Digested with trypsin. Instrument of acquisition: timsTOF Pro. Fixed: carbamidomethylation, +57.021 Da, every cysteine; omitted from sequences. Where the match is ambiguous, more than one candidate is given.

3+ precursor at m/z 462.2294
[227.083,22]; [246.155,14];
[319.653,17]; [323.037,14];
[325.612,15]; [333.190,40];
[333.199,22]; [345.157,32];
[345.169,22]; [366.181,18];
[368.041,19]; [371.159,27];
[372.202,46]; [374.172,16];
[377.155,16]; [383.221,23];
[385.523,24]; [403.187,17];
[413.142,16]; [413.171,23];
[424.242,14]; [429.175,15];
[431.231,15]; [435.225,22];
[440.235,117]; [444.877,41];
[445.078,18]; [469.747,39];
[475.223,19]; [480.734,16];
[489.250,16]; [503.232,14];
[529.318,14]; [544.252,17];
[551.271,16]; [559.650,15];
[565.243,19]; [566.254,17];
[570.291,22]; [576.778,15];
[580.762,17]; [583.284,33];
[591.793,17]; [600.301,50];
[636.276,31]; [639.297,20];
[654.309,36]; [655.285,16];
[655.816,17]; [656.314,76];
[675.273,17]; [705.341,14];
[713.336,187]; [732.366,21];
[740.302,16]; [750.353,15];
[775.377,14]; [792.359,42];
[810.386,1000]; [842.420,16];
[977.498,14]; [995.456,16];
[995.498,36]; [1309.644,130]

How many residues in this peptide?
14 residues.

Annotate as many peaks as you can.
246.155,y(2)
319.653,y(6)-H2O(2+)
366.181,y(3)-NH3
371.159,internal PGSE
383.221,y(3)
440.235,y(4)
469.747,y(9)(2+)
489.250,y(10)-H2O(2+)
551.271,y(5)-H2O
591.793,y(12)-NH3(2+)
600.301,y(12)(2+)
639.297,y(6)-NH3
655.816,y(13)-NH3(2+)
656.314,y(6)
713.336,y(7)
792.359,y(8)-H2O
810.386,y(8)
977.498,y(10)-H2O
995.498,y(10)
1309.644,y(13)-H2O

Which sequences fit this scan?
GQGFGKPGSEGHAR (very high)

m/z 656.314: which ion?
You are looking at y(6) at m/z 656.314, which corresponds to the last 6 residues (SEGHAR), charge 1+.

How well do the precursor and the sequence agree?
Theory gives m/z 462.2287; the error is then +1.5 ppm.

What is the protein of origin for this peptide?
Non-motile and phage-resistance protein (pleC, P37894), residues 413 to 426.

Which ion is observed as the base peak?
The ion y(8) accounts for m/z 810.386: the last 8 residues (PGSEGHAR), charge 1+.